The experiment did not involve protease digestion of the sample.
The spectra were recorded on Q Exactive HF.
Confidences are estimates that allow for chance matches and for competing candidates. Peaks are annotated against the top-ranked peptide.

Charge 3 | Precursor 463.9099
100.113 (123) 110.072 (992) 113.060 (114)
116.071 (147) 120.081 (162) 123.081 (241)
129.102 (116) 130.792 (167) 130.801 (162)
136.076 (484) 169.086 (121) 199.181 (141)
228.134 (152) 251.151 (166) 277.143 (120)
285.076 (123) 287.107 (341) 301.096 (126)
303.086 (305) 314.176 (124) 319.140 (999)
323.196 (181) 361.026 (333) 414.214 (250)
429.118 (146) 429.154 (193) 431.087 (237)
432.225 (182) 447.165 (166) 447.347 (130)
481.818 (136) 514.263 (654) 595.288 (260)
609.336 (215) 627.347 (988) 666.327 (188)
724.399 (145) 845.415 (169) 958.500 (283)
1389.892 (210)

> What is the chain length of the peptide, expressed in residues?
11 residues in total.

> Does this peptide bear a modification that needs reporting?
No, none.

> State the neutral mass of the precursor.
It is 1388.708 Da, since (m/z − 1.00728) × 3 gives that value.

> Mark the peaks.
y(2)+ = 319.140, y(3)+ = 432.225, y(4)+ = 595.288, y(5)+ = 666.327, b(5)+ = 627.347, b(5)++ = 314.176, b(6)+ = 724.399, b(8)+ = 958.500, y(3)-H2O+ = 414.214, b(5)-H2O+ = 609.336, a(2)+ = 199.181, int(LH) = 251.151, int(LRED) = 514.263, imm. H = 110.072, imm. Y = 136.076

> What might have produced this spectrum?
ILREDPAYLHY
Assignment confidence: 0.99

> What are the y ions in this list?
y2, y3, y4 and y5.

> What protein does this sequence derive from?
Pleckstrin (PLEK, P08567), residues 267 to 277.

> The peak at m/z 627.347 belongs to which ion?
m/z 627.347 = b(5)+; the first 5 residues (ILRED), charge 1+.

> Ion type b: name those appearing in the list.
b5, b6 and b8.